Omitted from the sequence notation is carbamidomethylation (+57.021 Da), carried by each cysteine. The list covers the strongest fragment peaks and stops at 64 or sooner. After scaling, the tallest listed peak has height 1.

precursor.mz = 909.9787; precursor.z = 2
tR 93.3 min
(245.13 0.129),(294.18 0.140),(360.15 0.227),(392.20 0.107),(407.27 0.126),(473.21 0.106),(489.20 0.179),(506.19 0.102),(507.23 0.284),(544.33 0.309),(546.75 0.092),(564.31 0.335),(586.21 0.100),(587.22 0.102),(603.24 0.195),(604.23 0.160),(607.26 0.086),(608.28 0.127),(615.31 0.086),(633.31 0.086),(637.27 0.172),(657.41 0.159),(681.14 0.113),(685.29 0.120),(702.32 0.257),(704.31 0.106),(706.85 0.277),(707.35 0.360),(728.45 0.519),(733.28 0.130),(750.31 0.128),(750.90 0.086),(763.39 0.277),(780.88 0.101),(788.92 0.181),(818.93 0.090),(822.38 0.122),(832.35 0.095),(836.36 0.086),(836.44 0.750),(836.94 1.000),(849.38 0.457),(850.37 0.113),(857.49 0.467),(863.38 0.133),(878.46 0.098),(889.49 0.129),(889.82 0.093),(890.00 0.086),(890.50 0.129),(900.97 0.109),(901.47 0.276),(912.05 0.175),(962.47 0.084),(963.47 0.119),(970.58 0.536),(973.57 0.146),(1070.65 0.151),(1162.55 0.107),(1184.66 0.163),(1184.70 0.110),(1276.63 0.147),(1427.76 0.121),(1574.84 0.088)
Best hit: FPFDENVIEAIHLFK
Posterior probability: 50%
Lower-ranked matches: FPFDENVLEALHLFK, 50%
Mass alone cannot separate the I and L versions.
Fragment ions under the best match: y2 (294.18) | y3 (407.27) | y4 (544.33) | y5 (657.41) | y6 (728.45) | y7 (857.49) | y8 (970.58) | y12 (1427.76) | y13 (1574.84) | y14++ (836.44) | b2 (245.13) | b3 (392.20) | b4 (507.23) | b6 (750.31) | b7 (849.38) | b8 (962.47) | b10 (1162.55) | b12++ (706.85) | b13++ (763.39) | b6-NH3 (733.28) | b7-NH3 (832.35) | parent-H2O++ (900.97) | parent-NH3++ (901.47) | int. PFDE (489.20) | int. FDEN (506.19) | int. PFDEN (603.24) | b12++ M+1 (707.35) | y14++ M+1 (836.94)

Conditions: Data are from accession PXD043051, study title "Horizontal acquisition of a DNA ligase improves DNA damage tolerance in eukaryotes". The sample was sourced from Adineta vaga. The sample: material: whole animal soluble protein extract. Digestion enzyme: trypsin. Data acquired on timsTOF Pro.